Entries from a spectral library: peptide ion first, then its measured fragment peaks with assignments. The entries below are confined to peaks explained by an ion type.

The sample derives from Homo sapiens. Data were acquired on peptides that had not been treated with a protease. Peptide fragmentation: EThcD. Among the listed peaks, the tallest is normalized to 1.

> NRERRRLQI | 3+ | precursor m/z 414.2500
<peaks>
288.178/0.802 c2
408.581/0.327 prec-17(3+)
417.220/0.822 c3
443.268/0.919 c6(2+)
485.801/0.199 y7(2+)
499.810/0.509 c7(2+)
513.322/0.395 z4
555.842/0.468 z8(2+)
563.834/0.536 c8(2+)
573.320/0.342 c4
669.419/0.218 z5
729.424/0.783 c5
825.528/0.527 z6
954.567/1.000 z7
</peaks>
How sure: confident

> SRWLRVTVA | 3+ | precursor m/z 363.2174
<peaks>
227.115/0.126 b2-17
244.142/0.086 b2
261.167/0.619 c2
358.719/0.286 c5(2+)
408.254/1.000 c6(2+)
447.246/0.581 c3
450.263/0.288 b7(2+)
499.799/0.595 b8(2+)
500.809/0.144 y8(2+)
508.313/0.679 c8(2+)
560.336/0.262 c4
642.404/0.322 z6
716.434/0.183 c5
815.499/0.405 c6
828.486/0.742 z7
</peaks>
How sure: confident

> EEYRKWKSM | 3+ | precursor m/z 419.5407
<peaks>
136.075/0.075 immonium Y
413.539/0.790 prec-18(3+)
519.281/0.451 c7(2+)
562.794/0.779 c8(2+)
595.286/0.417 c4
663.344/0.230 z5
723.378/0.579 c5
819.446/0.402 z6
909.456/1.000 c6
982.505/0.353 z7
1037.562/0.275 c7
</peaks>
How sure: confident

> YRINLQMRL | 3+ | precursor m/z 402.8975
<peaks>
132.103/0.155 y1
136.077/0.054 immonium Y
337.200/0.417 c2
419.248/0.170 y3
433.256/0.108 b3
450.283/0.691 c3
531.287/0.120 z4
546.809/0.862 c8(2+)
547.305/1.000 b4
564.325/0.839 c4
644.370/0.276 z5
677.412/0.468 c5
758.419/0.265 z6
871.495/0.226 z7
936.514/0.472 c7
</peaks>
How sure: confident

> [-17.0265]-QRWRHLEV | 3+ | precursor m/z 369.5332
<peaks>
110.071/0.042 immonium H
118.086/0.059 y1
240.136/0.101 y4-18(2+)
285.167/0.208 c2
374.195/0.300 b5(2+)
382.706/0.721 c5(2+)
430.739/0.108 b6(2+)
439.247/0.149 c6(2+)
471.245/0.696 c3
495.254/0.511 b7(2+)
503.770/0.569 c7(2+)
627.347/0.496 c4
637.354/1.000 z5
764.407/0.380 c5
823.428/0.242 z6
979.533/0.148 z7
980.542/0.791 z7+1
</peaks>
How sure: confident